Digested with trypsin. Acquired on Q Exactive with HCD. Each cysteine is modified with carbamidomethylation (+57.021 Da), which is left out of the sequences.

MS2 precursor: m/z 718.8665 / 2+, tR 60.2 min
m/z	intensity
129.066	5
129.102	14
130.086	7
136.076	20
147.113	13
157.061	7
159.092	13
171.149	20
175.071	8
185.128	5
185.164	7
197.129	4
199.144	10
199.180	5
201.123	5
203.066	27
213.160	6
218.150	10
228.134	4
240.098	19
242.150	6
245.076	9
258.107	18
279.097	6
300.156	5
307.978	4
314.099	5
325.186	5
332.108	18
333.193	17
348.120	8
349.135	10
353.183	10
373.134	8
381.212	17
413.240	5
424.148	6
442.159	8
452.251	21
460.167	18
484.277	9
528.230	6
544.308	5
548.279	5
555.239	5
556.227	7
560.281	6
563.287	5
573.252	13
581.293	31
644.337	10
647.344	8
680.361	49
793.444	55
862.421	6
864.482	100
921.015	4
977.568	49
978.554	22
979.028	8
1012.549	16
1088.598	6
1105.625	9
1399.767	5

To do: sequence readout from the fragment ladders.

The precursor sits at m/z 718.8665 with charge 2+, so the neutral mass is 1435.718 Da.

The y ions, taken from the C-terminus, build up from water plus a proton (19.018):
y1 147.113: +128.095 = K
y2 218.150: +71.037 = A
y3 381.212: +163.062 = Y
y4 452.251: +71.039 = A
y5 581.293: +129.042 = E
y6 680.361: +99.068 = V
y7 793.444: +113.083 = L/I
y8 864.482: +71.038 = A
y9 977.568: +113.086 = L/I
y10 1105.625: +128.057 = Q
From the last y ion up to MH+: 331.10 = an open gap

b ions read from the N-terminal end; the starting point is a proton (1.007):
b2 203.066: +202.059 = a mass that would fit A + M, or D + S
b3 332.108: +129.042 = E
b4 460.167: +128.059 = Q
b5 573.252: +113.085 = L/I

Reading, N- to C-terminus: [202.059]EQLALVEAYAK (unresolved stretches are given as masses). I and L are not distinguished.

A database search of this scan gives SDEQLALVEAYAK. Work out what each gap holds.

The gap of 202.059 is SD, calculated 202.059.
Peptide mass: 1435.719 Da (calculated).

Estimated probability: 99%
Peaks accounted for: 147.11 (y1+ +K) | 218.15 (y2+ +A) | 381.21 (y3+ +Y) | 452.25 (y4+ +A) | 581.29 (y5+ +E) | 680.36 (y6+ +V) | 793.44 (y7+ +L) | 864.48 (y8+ +A) | 977.57 (y9+ +L) | 1105.63 (y10+ +Q) | 203.07 (b2+ +SD) | 332.11 (b3+ +E) | 460.17 (b4+ +Q) | 573.25 (b5+ +L) | 129.10 (y1-H2O+) | 130.09 (y1-NH3+) | 201.12 (y2-NH3+) | 563.29 (y5-H2O+) | 1088.60 (y10-NH3+) | 544.31 (y10-H2O++) | 314.10 (b3-H2O+) | 442.16 (b4-H2O+) | 555.24 (b5-H2O+) | 556.23 (b5-NH3+) | 175.07 (a2+) | 185.13 (int(LA)) | 185.16 (int(LV-CO)) | 213.16 (int(LV)) | 240.10 (int(EQ-H2O)) | 242.15 (int(QL)) | 245.08 (int(DE)) | 258.11 (int(EQ)) | 300.16 (int(VEA)) | 373.13 (int(DEQ)) | 413.24 (int(ALVE)) | 136.08 (Y immonium)